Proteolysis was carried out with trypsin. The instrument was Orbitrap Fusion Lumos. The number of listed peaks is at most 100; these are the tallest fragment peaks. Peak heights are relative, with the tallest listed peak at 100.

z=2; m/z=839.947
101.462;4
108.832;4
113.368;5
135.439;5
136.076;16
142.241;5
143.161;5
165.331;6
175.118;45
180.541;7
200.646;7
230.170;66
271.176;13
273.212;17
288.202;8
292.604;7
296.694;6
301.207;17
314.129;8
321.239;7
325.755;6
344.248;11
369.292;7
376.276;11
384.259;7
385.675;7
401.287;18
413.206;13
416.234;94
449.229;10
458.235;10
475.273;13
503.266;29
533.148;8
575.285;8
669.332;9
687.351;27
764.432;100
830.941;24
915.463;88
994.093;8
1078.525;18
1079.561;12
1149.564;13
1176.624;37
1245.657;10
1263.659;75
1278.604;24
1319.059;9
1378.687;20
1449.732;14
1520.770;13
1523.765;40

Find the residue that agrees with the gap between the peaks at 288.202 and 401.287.
The match is leucine or isoleucine (L/I): gap 113.085, residue mass 113.084.

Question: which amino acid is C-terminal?
The residue is arginine (R).

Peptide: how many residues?
It contains 13 residues.

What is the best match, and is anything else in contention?
[TMT6plex]-ADSPSIDYAELLR 99%

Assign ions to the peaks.
- y1 +R, 175.118
- y2 +L, 288.202
- y3 +L, 401.287
- y6 +YAE, 764.432
- y10, 1176.624
- y11 +S, 1263.659
- y12 +D, 1378.687
- b1 +[TMT6plex]-A, 301.207
- b2 +D, 416.234
- b3 +S, 503.266
- b5 +PS, 687.351
- b7 +ID, 915.463
- b8 +Y, 1078.525
- b9 +A, 1149.564
- b10 +E, 1278.604
- y2-NH3, 271.176
- y3-NH3, 384.259
- y11-H2O, 1245.657
- a1, 273.212
- a3, 475.273
- p-H2O^2, 830.941
- internal PSID, 413.206
- imm(Y), 136.076
- whole tag, 230.170

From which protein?
Protein VAC14 homolog (VAC14, A0A8P0SP25), residues 770 to 782.